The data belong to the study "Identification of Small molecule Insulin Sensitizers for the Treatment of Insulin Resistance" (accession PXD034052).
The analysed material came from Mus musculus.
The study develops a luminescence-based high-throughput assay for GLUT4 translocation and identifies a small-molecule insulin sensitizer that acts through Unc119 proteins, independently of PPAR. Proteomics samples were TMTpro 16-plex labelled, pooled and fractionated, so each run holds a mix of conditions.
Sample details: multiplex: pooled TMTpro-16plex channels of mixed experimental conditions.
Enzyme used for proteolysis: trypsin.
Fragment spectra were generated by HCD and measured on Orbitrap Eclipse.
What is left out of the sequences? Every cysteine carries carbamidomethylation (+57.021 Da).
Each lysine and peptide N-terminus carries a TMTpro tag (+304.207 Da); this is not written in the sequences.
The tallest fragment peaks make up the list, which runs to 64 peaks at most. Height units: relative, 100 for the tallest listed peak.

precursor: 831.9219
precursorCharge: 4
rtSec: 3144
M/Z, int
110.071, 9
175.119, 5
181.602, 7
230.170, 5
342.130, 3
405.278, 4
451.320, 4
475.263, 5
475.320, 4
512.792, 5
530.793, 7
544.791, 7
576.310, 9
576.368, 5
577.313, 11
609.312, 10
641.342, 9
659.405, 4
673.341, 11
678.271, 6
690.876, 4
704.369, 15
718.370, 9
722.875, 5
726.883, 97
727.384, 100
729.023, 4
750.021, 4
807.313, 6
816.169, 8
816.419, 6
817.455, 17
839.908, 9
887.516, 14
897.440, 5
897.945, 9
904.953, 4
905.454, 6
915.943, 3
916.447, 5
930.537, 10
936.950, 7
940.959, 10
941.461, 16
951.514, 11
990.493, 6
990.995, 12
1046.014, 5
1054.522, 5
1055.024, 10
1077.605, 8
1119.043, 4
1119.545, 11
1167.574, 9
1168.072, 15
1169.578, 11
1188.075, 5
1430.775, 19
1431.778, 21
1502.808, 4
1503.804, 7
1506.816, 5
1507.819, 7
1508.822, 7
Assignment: GLTM[Oxidation]LDHEQVSPEDPGAQFLIQTGSVGR, carrying a sodium ion in place of a proton (+21.982 Da) at an undetermined site - 90%
Assignments: 175.12 [y1+] | 475.26 [y5+] | 576.31 [y6+] | 704.37 [y7+] | 817.46 [y8+] | 930.54 [y9+] | 1077.61 [y10+] | 1430.78 [y14+] | 897.44 [y17++] | 940.96 [y18++] | 990.49 [y19++] | 1054.52 [y20++] | 1119.04 [y21++] | 475.32 [b2+] | 576.37 [b3+] | 951.51 [b6+] | 544.79 [b7++] | 609.31 [b8++] | 673.34 [b9++] | 722.88 [b10++] | 530.79 [y10-NH3++] | 839.91 [y16-H2O++] | 1046.01 [y20-NH3++] | 659.41 [b4-CH4SO+] | 887.52 [b6-CH4SO+] | 110.07 [H immonium] | 897.95 [y17++ isotope] | 941.46 [y18++ isotope] | 991.00 [y19++ isotope] | 1055.02 [y20++ isotope] | 1431.78 [y14+ isotope]